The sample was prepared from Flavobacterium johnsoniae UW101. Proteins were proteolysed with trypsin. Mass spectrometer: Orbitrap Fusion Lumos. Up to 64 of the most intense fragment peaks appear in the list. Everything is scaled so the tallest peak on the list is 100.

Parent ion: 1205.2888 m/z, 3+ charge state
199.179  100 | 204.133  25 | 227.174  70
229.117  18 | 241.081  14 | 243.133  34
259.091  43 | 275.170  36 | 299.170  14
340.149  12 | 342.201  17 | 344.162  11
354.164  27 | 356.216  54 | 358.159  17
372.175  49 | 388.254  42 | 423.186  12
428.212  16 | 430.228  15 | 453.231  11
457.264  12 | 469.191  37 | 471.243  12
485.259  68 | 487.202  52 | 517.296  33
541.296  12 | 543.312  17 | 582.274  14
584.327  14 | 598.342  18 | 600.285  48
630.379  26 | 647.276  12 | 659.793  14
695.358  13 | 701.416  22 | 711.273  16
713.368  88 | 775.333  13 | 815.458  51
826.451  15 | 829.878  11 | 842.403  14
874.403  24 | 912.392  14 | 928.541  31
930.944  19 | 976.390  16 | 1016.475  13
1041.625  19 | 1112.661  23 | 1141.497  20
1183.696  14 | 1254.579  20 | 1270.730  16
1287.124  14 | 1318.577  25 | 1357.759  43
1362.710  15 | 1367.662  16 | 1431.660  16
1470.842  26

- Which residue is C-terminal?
  Lysine, K.

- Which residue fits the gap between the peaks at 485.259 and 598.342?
  A residue mass of 113.084, that of leucine or isoleucine (L/I), matches the observed gap of 113.083.

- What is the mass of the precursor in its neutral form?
  That works out to 3612.845 Da: (m/z − 1.00728) × 3.

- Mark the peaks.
  y2+ +GK at 204.13 | y3+ +A at 275.17 | y4+ +L at 388.25 | y5+ +E at 517.30 | y6+ +L at 630.38 | y7+ +A at 701.42 | y8+ +N at 815.46 | y9+ +I at 928.54 | y10+ +L at 1041.63 | y11+ +A at 1112.66 | y12+ +A at 1183.70 | y13+ +S at 1270.73 | y14+ +S at 1357.76 | y15+ +I at 1470.84 | b2+ +LI at 227.17 | b3+ +E at 356.22 | b4+ +E at 485.26 | b5+ +L at 598.34 | b6+ +D at 713.37 | b7+ +I at 826.45 | b24++ at 1287.12 | b6-H2O+ at 695.36 | a2+ at 199.18 | a4+ at 457.26 | internal-LD at 229.12 | internal-EE-H2O at 241.08 | internal-IE at 243.13 | internal-EE at 259.09 | internal-INA at 299.17 | internal-ELD-H2O at 340.15 | internal-LDI at 342.20 | internal-PVM(ox) at 344.16 | internal-IEE-H2O at 354.16 | internal-ELD at 358.16 | internal-IEE at 372.18 | internal-NALE at 428.21 | internal-ELDI at 471.24 | internal-EELD at 487.20 | internal-PVM(ox)HDD at 711.27

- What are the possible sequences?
  - LIEELDIPVM(ox)HDDQHGTAIISSAALINALELAGK - 99%

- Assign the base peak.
  m/z 199.179: a2+, the first 2 residues (LI), charge 1+, minus CO.

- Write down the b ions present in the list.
  b2, b3, b4, b5, b6, b7 and b24.

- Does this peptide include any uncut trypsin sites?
  No site was missed.

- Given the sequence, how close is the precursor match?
  The error is -7.3 ppm relative to the theoretical m/z of 1205.2976.